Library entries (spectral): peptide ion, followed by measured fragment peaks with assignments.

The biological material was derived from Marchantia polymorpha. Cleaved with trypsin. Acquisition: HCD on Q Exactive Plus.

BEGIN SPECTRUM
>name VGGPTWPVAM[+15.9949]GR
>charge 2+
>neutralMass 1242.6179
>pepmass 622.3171
#m/z (Th) | height | ion
101.071 | 6 | 
102.055 | 5 | 
110.072 | 6 | 
120.081 | 16 | 
126.079 | 74 | 
127.087 | 6 | 
129.102 | 37 | a2
130.086 | 16 | 
136.076 | 16 | 
141.101 | 6 | 
143.118 | 19 | 
147.113 | 19 | 
154.073 | 30 | 
155.081 | 9 | 
159.092 | 6 | immonium W
169.097 | 7 | 
171.112 | 41 | 
175.118 | 17 | y1
181.097 | 8 | 
185.164 | 12 | 
199.107 | 7 | 
201.086 | 5 | 
201.123 | 6 | 
212.103 | 5 | int GGP
256.129 | 5 | int GPT
284.196 | 28 | 
295.139 | 7 | 
310.174 | 16 | 
313.151 | 6 | int GGPT
355.271 | 6 | 
383.265 | 10 | 
394.206 | 8 | b5-H2O
414.213 | 5 | 
416.709 | 7 | y7++
421.208 | 9 | 
448.212 | 8 | 
450.212 | 5 | y4
481.218 | 8 | 
515.761 | 7 | y9++
570.298 | 8 | 
580.291 | 12 | b6-H2O
582.334 | 54 | y6-CH4SO
588.590 | 8 | 
588.922 | 5 | 
646.332 | 100 | y6
665.314 | 8 | 
719.229 | 6 | 
760.243 | 18 | 
761.233 | 15 | 
768.408 | 7 | y7-CH4SO
784.395 | 5 | 
815.836 | 6 | 
818.842 | 5 | 
824.843 | 14 | 
832.405 | 17 | y7
833.846 | 12 | 
859.308 | 19 | 
860.312 | 37 | 
861.305 | 16 | 
933.453 | 11 | y8
958.373 | 8 | 
959.379 | 25 | 
1072.458 | 14 | 
1143.493 | 6 | 
END SPECTRUM
ID confidence: 99%

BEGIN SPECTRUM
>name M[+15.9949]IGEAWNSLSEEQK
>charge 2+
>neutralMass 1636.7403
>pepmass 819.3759
#m/z (Th) | height | ion
101.071 | 10 | immonium Q
102.055 | 9 | immonium E
110.071 | 7 | 
120.081 | 15 | 
128.094 | 7 | 
129.102 | 68 | y1-H2O
130.086 | 16 | y1-NH3
136.076 | 19 | 
141.103 | 6 | 
147.112 | 37 | y1
169.133 | 23 | 
171.147 | 9 | 
175.118 | 17 | 
197.127 | 9 | b2-CH4SO
199.130 | 12 | 
200.101 | 8 | 
201.122 | 8 | int SL
226.118 | 9 | 
233.131 | 100 | a2
240.133 | 6 | 
254.149 | 8 | b3-CH4SO
258.107 | 16 | int EQ
258.144 | 15 | y2-NH3
261.126 | 36 | b2
275.170 | 10 | y2
276.155 | 13 | 
318.147 | 14 | b3
335.191 | 8 | 
371.190 | 6 | int IGEA
386.201 | 20 | y3-H2O
389.237 | 12 | 
404.212 | 7 | y3
447.186 | 13 | b4
473.233 | 12 | 
505.765 | 19 | 
518.227 | 14 | b5
533.258 | 12 | y4
563.300 | 9 | 
620.290 | 38 | y5
672.327 | 13 | 
733.368 | 9 | y6
750.849 | 6 | 
787.375 | 8 | parent-CH4SO++
792.375 | 15 | 
810.372 | 12 | parent-H2O++
823.434 | 6 | 
824.433 | 15 | 
842.446 | 8 | 
913.464 | 7 | 
917.418 | 9 | y8-NH3
934.450 | 33 | y8
952.801 | 6 | 
989.447 | 6 | 
1010.530 | 36 | 
1011.519 | 10 | 
1017.321 | 7 | 
1117.525 | 7 | 
1120.525 | 35 | y9
1191.556 | 30 | y10
1226.604 | 6 | 
1265.620 | 7 | 
1320.581 | 14 | y11
1377.629 | 54 | y12
1378.603 | 14 | 
END SPECTRUM
ID confidence: 99%

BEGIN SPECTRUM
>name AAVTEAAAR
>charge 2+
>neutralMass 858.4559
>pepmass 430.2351
#m/z (Th) | height | ion
101.071 | 5 | 
110.071 | 5 | 
115.087 | 22 | a2
127.050 | 12 | 
127.087 | 2 | 
128.107 | 3 | 
129.102 | 8 | 
130.086 | 4 | 
136.076 | 24 | 
143.081 | 31 | b2
143.118 | 7 | int AV-CO
145.061 | 4 | 
147.112 | 6 | 
158.093 | 2 | y1-NH3
169.097 | 3 | 
171.113 | 4 | int AV
173.055 | 4 | 
173.128 | 9 | int VT-CO
175.119 | 16 | y1
183.112 | 2 | int VT-H2O
187.107 | 33 | 
197.128 | 12 | 
201.123 | 13 | int VT
203.084 | 3 | 
203.102 | 3 | int TE-CO
215.102 | 7 | 
223.107 | 2 | 
229.129 | 3 | y2-NH3
231.098 | 5 | int TE
242.150 | 10 | b3
246.156 | 3 | y2
251.102 | 5 | 
253.094 | 3 | 
258.145 | 3 | 
275.170 | 3 | 
284.171 | 6 | 
302.134 | 4 | int TEA
303.177 | 7 | 
309.664 | 4 | y6++
317.192 | 8 | y3
343.200 | 3 | b4
350.192 | 7 | y7-H2O++
359.198 | 3 | y7++
360.028 | 7 | 
373.171 | 3 | int TEAA
385.712 | 4 | y8-H2O++
388.230 | 33 | y4
399.197 | 2 | 
438.233 | 3 | 
499.262 | 4 | y5-H2O
500.246 | 5 | y5-NH3
517.273 | 44 | y5
525.266 | 9 | b6-H2O
574.295 | 3 | 
581.264 | 3 | 
600.309 | 4 | y6-H2O
613.327 | 3 | 
618.320 | 100 | y6
628.301 | 3 | 
688.326 | 7 | 
699.373 | 2 | y7-H2O
717.388 | 30 | y7
722.290 | 3 | 
788.419 | 3 | y8
END SPECTRUM
ID confidence: 99%

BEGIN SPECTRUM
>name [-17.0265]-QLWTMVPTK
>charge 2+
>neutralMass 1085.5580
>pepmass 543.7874
#m/z (Th) | height | ion
101.071 | 3 | immonium Q
120.081 | 4 | 
129.102 | 10 | y1-H2O
130.065 | 33 | 
130.086 | 9 | y1-NH3
132.081 | 4 | 
136.075 | 3 | 
143.118 | 3 | 
147.113 | 18 | y1
159.092 | 76 | immonium W
169.133 | 2 | 
170.060 | 4 | 
171.113 | 4 | int PT-CO
173.128 | 5 | 
175.119 | 2 | 
187.087 | 16 | 
187.144 | 23 | 
197.128 | 15 | a2
199.107 | 7 | int PT
201.123 | 3 | 
215.138 | 3 | 
225.122 | 4 | b2
230.150 | 4 | y2-H2O
233.095 | 5 | int TM
248.160 | 12 | y2
258.144 | 2 | 
260.139 | 5 | int WT-CO
270.123 | 4 | int WT-H2O
288.134 | 4 | int WT
327.202 | 9 | y3-H2O
345.213 | 100 | y3
364.193 | 4 | 
377.182 | 7 | 
383.205 | 5 | a3
395.191 | 4 | 
411.202 | 14 | b3
414.209 | 3 | 
416.260 | 2 | 
423.215 | 10 | y7-NH3++
426.270 | 3 | y4-H2O
437.740 | 3 | 
444.281 | 28 | y4
468.227 | 2 | 
484.253 | 3 | a4
494.239 | 29 | b4-H2O
496.223 | 2 | 
507.213 | 6 | 
512.250 | 18 | b4
549.279 | 2 | 
575.323 | 18 | y5
578.286 | 3 | 
599.274 | 3 | 
608.346 | 5 | 
614.284 | 7 | 
625.280 | 5 | b5-H2O
634.794 | 2 | 
643.799 | 4 | 
676.369 | 34 | y6
698.839 | 3 | 
707.847 | 7 | 
714.891 | 3 | 
715.382 | 4 | 
862.446 | 3 | y7
939.495 | 5 | 
END SPECTRUM
ID confidence: 99%